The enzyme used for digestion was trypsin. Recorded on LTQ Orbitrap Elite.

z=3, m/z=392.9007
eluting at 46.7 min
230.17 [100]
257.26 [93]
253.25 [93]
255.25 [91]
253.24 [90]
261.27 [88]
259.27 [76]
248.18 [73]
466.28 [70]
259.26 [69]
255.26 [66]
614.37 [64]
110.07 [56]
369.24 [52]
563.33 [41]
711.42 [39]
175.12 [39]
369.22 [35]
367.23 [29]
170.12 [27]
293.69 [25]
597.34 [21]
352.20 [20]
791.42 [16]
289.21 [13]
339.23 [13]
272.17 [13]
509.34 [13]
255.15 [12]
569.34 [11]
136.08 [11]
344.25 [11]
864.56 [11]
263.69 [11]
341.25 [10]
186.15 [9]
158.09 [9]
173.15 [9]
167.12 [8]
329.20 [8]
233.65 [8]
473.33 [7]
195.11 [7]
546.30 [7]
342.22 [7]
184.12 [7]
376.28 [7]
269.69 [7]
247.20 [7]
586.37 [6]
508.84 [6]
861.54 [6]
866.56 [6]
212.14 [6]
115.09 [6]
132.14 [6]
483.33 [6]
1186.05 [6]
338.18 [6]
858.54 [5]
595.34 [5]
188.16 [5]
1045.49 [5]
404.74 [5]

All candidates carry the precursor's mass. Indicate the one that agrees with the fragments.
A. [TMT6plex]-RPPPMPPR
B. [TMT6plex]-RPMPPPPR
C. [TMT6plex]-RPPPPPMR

B. Number of matched b and y ions: 6 for A, 10 for B and 3 for C.

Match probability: 99%
Peak assignments:
158.09,y1-NH3
175.12,y1
230.17,whole tag
233.65,b2-NH3^2
255.15,y2-NH3
272.17,y2
352.20,y3-NH3
369.22,y3
404.74,b5^2
466.28,y4
483.33,b2
546.30,y5-NH3
563.33,y5
586.37,a3
597.34,b3-NH3
614.37,b3
711.42,b4
791.42,y7